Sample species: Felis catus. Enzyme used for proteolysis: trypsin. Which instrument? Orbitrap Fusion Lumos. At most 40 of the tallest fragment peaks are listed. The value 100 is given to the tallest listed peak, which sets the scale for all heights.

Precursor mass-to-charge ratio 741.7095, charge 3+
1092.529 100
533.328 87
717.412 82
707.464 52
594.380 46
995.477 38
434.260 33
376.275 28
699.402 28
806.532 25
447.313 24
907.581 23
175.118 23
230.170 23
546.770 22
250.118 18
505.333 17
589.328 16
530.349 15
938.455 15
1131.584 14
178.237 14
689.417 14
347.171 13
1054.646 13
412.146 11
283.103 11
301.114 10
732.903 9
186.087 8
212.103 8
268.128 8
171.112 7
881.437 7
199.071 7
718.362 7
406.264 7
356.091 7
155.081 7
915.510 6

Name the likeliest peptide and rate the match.
[+229.1629]-GFVPSPTSEPGGYESLVDR
Match probability: 0.99

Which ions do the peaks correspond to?
1092.529	y(10)
533.328	b(3)
717.412	b(5)
995.477	y(9)
434.260	b(2)
699.402	b(5)-H2O
175.118	y(1)
230.170	intact tag
546.770	y(10)^2+
505.333	a(3)
589.328	y(5)
938.455	y(8)
1131.584	b(9)
689.417	a(5)
212.103	PGG internal
881.437	y(7)
406.264	a(2)
155.081	PG internal
915.510	b(7)